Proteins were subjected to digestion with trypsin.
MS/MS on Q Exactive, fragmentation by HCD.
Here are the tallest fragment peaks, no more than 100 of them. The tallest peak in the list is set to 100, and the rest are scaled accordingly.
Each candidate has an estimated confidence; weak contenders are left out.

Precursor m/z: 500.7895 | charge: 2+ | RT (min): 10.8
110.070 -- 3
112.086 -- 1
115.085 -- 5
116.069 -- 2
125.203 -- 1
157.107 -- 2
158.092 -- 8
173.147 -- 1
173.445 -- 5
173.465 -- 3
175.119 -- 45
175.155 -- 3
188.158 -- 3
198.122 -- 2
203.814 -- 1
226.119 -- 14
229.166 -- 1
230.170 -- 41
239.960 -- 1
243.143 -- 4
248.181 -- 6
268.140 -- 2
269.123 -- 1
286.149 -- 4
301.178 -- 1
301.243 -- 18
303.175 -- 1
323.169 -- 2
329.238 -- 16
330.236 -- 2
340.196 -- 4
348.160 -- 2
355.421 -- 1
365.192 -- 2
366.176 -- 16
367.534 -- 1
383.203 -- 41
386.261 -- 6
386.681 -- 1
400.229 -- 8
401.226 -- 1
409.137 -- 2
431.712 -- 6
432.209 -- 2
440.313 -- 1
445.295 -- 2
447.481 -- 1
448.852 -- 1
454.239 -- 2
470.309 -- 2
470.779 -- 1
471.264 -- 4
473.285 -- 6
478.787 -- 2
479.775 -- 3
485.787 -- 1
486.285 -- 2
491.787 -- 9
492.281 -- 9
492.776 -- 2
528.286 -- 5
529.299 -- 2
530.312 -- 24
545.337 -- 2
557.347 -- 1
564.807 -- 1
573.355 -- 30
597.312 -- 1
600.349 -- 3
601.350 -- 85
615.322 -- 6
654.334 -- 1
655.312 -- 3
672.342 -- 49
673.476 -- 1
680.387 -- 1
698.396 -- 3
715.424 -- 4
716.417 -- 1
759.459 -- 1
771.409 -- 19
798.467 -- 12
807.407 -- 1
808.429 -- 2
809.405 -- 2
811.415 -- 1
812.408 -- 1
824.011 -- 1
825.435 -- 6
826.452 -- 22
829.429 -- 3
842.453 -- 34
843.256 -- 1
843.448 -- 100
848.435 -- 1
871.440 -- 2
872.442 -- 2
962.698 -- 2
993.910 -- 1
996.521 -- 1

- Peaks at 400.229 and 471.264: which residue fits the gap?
  gap=71.035; residue=alanine (A); residue mass=71.037

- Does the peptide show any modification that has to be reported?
  Yes, the peptide is modified: a TMT 6/10/11-plex tag on the N-terminus.

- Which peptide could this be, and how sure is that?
  * (tmt)-VGSGAPQR | 99%

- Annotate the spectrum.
  - 175.119: y1
- 303.175: y2
- 400.229: y3
- 471.264: y4
- 528.286: y5
- 615.322: y6
- 672.342: y7
- 329.238: b1
- 386.261: b2
- 473.285: b3
- 530.312: b4
- 601.350: b5
- 698.396: b6
- 826.452: b7
- 157.107: y1-H2O
- 158.092: y1-NH3
- 286.149: y2-NH3
- 383.203: y3-NH3
- 454.239: y4-NH3
- 597.312: y6-H2O
- 654.334: y7-H2O
- 655.312: y7-NH3
- 680.387: b6-H2O
- 301.243: a1
- 445.295: a3
- 573.355: a5
- 798.467: a7
- 491.787: precursor-H2O^2
- 492.281: precursor-NH3^2
- 198.122: internal-PQ-CO
- 226.119: internal-PQ
- 112.086: Imm-R-NH3
- 230.170: tag ion

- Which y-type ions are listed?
  y1, y2, y3, y4, y5, y6 and y7.

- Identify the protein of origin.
  Protein transport protein Sec61 subunit beta (At2g45070, P38389), residues 2 to 9.